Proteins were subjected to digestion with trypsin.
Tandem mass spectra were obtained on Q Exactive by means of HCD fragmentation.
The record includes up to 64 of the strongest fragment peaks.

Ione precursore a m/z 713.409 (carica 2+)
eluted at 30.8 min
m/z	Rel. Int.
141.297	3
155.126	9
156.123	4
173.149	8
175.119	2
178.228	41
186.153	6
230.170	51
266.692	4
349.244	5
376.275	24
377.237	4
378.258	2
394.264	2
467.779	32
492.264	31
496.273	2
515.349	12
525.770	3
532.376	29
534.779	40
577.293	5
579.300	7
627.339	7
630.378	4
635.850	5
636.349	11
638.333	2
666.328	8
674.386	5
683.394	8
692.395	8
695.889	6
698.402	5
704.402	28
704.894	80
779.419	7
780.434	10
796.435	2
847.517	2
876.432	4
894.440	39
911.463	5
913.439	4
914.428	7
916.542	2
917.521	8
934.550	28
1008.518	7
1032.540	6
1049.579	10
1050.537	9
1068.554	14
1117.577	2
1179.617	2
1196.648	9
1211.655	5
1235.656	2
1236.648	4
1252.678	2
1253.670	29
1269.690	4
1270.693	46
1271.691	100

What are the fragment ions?
ion	m/z
y_1 +K[TMT6plex]	376.275
y_2 +R	532.376
y_5 +SLD	847.517
y_6 +S	934.550
y_6++	467.779
y_7 +D	1049.579
b_1 +[TMT6plex]-F	377.237
b_2 +D	492.264
b_3 +S	579.300
b_4 +S	666.328
b_5 +L	779.419
b_6 +D	894.440
b_7 +R	1050.537
b_7++	525.770
y_2-NH3	515.349
y_3-NH3	630.378
y_6-H2O	916.542
y_6-NH3	917.521
b_6-H2O	876.432
a_1	349.244
a_4	638.333
prec-H2O++	704.402
prec-NH3++	704.894
whole tag	230.170

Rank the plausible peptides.
  [TMT6plex]-FDSSLDRK[TMT6plex] - near certain, 99%

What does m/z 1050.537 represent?
At m/z 1050.537: b_7, corresponding to the first 7 residues (FDSSLDR), charge 1+.

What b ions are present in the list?
b1, b2, b3, b4, b5, b6 and b7.

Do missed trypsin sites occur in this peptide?
1 left uncut: after R7.